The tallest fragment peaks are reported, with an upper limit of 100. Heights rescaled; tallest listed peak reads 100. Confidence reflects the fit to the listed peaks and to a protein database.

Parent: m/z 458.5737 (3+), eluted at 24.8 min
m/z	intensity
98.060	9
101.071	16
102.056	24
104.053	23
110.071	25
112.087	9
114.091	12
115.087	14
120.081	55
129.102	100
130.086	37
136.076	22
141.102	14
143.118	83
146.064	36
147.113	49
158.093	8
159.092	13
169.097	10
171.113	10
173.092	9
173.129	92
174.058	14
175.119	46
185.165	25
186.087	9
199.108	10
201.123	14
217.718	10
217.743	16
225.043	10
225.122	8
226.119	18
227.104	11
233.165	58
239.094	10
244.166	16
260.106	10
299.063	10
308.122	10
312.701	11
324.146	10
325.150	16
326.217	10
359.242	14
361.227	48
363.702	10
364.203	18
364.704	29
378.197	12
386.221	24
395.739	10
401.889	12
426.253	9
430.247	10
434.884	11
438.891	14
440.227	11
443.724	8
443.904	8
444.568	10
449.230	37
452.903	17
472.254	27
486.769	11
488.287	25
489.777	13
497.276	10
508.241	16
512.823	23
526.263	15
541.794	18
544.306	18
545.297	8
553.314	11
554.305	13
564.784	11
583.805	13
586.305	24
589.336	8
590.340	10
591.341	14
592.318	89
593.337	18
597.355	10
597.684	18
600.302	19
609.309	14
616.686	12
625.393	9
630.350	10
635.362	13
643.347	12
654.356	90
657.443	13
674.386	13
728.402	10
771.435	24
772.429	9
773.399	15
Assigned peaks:
175.12 y1
359.24 y3
488.29 y4
772.43 y6
472.25 y8 2+
174.06 b1
443.72 b7 2+
508.24 b8 2+
564.78 b9 2+
600.30 b10 2+
158.09 y1-NH3
541.79 y9-NH3 2+
592.32 y10-NH3 2+
146.06 a1
452.90 precursor-NH3 3+
101.07 immonium Q
102.06 immonium E
104.05 immonium M
112.09 immonium R-NH3
Sequence: [Acetyl]-MTRGNQRELAR (confidence 99%)
Precursor mass error: -0.1 ppm
Bond coverage: 7 of 10
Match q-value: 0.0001
Protein's organism: Mus musculus
Order not fixed by the main ion series: T2-R3, G4-N5, Q6-R7

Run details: Source species: Mus musculus. Sample conditions: strain: NRAS-mutated mouse melanoma cells; material: cultured melanoma cells; medium: HAM F-12 with 10% fetal bovine serum; extract: anti-ARAF immunoprecipitation, on-bead tryptic digest. Proteins were digested with trypsin. Precursors were fragmented using HCD; instrument: Q Exactive HF-X.